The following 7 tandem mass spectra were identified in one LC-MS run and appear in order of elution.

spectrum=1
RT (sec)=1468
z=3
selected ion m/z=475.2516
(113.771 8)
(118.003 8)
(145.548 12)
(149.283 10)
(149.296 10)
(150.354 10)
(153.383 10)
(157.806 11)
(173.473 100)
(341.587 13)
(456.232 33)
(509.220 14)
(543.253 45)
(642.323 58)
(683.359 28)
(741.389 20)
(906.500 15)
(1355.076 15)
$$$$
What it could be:
1. GRVDDVVNISGHR (90%)
Peak assignments: 456.232 (y4) | 543.253 (b5) | 642.323 (b6) | 683.359 (y6) | 741.389 (b7)

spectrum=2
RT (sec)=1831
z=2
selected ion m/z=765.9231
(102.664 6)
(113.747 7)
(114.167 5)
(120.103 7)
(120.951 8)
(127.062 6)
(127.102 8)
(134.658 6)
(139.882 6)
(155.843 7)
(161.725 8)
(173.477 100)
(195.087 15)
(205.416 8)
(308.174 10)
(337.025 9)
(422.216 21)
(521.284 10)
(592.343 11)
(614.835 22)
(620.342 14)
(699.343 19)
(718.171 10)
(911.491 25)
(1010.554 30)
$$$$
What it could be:
1. GHINVVVIGHVDSGK (90%)
Peak assignments: 195.087 (b2) | 308.174 (b3) | 422.216 (b4) | 521.284 (b5) | 620.342 (b6) | 699.343 (y7) | 911.491 (y9) | 1010.554 (y10)

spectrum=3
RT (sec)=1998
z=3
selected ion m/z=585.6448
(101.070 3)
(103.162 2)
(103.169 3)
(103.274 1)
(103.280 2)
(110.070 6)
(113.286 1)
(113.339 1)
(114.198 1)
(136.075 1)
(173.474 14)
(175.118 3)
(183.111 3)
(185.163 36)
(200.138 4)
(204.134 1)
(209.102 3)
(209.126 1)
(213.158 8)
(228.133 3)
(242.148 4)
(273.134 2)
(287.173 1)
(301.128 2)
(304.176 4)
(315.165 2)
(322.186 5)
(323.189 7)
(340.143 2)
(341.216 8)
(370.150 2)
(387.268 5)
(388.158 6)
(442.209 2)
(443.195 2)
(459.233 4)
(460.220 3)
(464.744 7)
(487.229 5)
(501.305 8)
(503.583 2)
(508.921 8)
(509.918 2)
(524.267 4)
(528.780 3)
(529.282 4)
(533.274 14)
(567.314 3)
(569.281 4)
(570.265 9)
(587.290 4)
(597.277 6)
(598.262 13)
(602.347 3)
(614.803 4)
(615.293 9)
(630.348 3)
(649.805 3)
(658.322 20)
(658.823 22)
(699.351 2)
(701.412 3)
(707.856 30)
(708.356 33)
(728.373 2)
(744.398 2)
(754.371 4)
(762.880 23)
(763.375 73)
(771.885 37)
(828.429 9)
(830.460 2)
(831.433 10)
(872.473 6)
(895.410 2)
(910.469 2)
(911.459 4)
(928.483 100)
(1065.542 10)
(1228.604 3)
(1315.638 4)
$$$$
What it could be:
1. VIQVSYHPSNNELVR (99%)
Peak assignments: 101.070 (imm Q) | 110.070 (imm H) | 136.075 (imm Y) | 175.118 (y1) | 185.163 (a2) | 200.138 (QV-CO internal) | 213.158 (b2) | 228.133 (QV internal) | 242.148 (IQ internal) | 273.134 (YH-CO internal) | 301.128 (YH internal) | 315.165 (QVS internal) | 341.216 (b3) | 370.150 (SYH-H2O internal) | 387.268 (y3) | 388.158 (SYH internal) | 464.744 (y8++) | 487.229 (VSYH internal) | 524.267 (y9-H2O++) | 533.274 (y9++) | 614.803 (y10++) | 630.348 (y5) | 649.805 (y11-NH3++) | 658.322 (y11++) | 658.823 (y11++ M+1) | 699.351 (y12-NH3++) | 707.856 (y12++) | 708.356 (y12++ M+1) | 744.398 (y6) | 762.880 (y13-H2O++) | 763.375 (y13-NH3++) | 771.885 (y13++) | 828.429 (y14++) | 831.433 (y7) | 910.469 (y8-H2O) | 911.459 (y8-NH3) | 928.483 (y8) | 1065.542 (y9) | 1228.604 (y10) | 1315.638 (y11)

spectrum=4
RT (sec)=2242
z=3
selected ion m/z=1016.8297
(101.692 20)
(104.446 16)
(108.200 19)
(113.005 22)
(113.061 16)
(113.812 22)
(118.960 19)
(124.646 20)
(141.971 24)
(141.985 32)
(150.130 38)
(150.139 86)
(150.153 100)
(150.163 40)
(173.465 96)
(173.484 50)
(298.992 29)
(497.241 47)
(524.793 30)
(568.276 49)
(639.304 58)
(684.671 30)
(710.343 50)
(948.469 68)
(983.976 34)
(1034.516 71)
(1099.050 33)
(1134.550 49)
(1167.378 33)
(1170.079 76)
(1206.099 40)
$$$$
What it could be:
1. ADPAAAAAAAAETAPAADAESDKSPAEPAAAAVK (90%)
Peak assignments: 497.241 (b6) | 568.276 (b7) | 639.304 (b8) | 710.343 (b9) | 948.469 (y20++) | 983.976 (y21++) | 1034.516 (y22++) | 1099.050 (y23++) | 1134.550 (y24++) | 1170.079 (y25++)

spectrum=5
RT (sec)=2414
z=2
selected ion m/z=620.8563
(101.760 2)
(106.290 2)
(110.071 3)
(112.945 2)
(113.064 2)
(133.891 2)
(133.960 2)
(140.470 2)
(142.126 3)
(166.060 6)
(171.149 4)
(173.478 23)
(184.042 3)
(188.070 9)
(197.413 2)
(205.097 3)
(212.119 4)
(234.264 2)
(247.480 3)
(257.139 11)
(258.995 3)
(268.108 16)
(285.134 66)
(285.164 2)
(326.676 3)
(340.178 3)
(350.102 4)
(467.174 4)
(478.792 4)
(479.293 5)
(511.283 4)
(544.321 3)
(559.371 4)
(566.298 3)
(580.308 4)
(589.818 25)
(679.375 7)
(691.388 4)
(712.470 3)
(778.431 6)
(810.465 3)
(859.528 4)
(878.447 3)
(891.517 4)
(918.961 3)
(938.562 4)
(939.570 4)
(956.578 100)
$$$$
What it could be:
1. FHPSVNLSVLK (90%)
Peak assignments: 110.071 (imm H) | 257.139 (a2) | 285.134 (b2) | 478.792 (y9++) | 479.293 (y9++ M+1) | 511.283 (PSVNL internal) | 859.528 (y8) | 938.562 (y9-H2O) | 939.570 (y9-H2O M+1) | 956.578 (y9)

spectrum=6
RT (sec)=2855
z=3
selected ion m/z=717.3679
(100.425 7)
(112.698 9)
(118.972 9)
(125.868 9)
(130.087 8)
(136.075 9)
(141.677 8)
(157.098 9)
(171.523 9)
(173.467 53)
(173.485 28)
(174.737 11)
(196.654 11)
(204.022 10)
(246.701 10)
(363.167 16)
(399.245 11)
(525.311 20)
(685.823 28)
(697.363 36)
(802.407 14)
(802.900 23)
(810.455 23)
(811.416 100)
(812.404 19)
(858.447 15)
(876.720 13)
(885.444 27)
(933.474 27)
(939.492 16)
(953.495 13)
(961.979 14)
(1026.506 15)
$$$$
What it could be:
1. VGAGPFPTEQLNEIGDHLQK (90%)
Peak assignments: 130.087 (y1-NH3) | 157.098 (b2) | 525.311 (y4) | 697.363 (y6) | 802.407 (y14-H2O++) | 802.900 (y14-NH3++) | 810.455 (y7) | 811.416 (y14++) | 933.474 (y16++) | 939.492 (y8) | 961.979 (y17++)

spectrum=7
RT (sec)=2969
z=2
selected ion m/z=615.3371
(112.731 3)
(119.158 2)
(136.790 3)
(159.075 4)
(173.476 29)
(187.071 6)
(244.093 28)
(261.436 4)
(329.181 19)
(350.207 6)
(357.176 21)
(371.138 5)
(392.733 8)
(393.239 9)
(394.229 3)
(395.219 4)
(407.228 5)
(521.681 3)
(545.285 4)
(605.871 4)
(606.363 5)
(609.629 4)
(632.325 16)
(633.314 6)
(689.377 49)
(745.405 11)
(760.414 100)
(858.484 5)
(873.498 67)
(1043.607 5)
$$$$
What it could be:
1. DAGLIAGMNVLR (90%)
Peak assignments: 159.075 (a2) | 187.071 (b2) | 244.093 (b3) | 329.181 (a4) | 357.176 (b4) | 689.377 (y6) | 760.414 (y7) | 873.498 (y8) | 1043.607 (y10)

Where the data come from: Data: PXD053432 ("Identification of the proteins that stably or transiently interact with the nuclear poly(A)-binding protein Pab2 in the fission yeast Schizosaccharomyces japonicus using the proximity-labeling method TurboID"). The sample derives from Schizosaccharomyces japonicus. Conditions of this sample: material: vegetative cells; genotype: parental strain (untagged); treatment: no bait (parental control); extract: streptavidin enrichment of biotinylated proteins. Protease used: trypsin. Instrument and fragmentation method: Orbitrap Fusion, HCD.